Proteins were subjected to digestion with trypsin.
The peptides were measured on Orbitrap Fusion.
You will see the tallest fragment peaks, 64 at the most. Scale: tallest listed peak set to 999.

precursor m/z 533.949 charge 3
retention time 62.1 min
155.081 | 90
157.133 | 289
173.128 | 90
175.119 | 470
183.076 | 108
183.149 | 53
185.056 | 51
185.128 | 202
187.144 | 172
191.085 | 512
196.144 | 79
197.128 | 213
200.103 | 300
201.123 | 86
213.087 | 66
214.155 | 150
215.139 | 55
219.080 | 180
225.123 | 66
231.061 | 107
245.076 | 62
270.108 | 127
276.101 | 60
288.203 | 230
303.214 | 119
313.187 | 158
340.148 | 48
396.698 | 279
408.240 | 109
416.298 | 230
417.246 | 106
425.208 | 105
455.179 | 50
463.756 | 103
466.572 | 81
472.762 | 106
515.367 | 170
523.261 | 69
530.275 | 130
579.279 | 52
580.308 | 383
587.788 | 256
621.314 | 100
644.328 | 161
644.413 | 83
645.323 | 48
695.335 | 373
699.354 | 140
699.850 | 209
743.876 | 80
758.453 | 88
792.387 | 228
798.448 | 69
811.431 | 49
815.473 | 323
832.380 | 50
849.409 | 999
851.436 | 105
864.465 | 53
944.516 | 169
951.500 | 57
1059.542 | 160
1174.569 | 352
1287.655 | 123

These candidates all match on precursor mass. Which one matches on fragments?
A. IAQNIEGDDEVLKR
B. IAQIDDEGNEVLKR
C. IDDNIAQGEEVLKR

IAQIDDEGNEVLKR, candidate B. Counting the matched b and y ions gives 10 for A, 19 for B and 6 for C.

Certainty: 99%
What each peak is: y1 (175.119); y2 (303.214); y3 (416.298); y4 (515.367); y5 (644.413); y6 (758.453); y7 (815.473); y7++ (408.240); y8 (944.516); y8++ (472.762); y9 (1059.542); y9++ (530.275); y10 (1174.569); y10++ (587.788); y11 (1287.655); y11++ (644.328); y13++ (743.876); b2 (185.128); b3 (313.187); y7-NH3 (798.448); y8-H2O++ (463.756); y10-NH3++ (579.279); y12-H2O++ (699.354); y12-NH3++ (699.850); a2 (157.133); internal AQ (200.103); internal DD (231.061); internal DE (245.076)
Further peaks fit a co-eluting peptide: SMGPDYELR/2 at m/z 534.24, with b2 (219.080); b3 (276.101); y2 (288.203); y3 (417.246); y4 (580.308); y5 (695.335); y6 (792.387); y7 (849.409)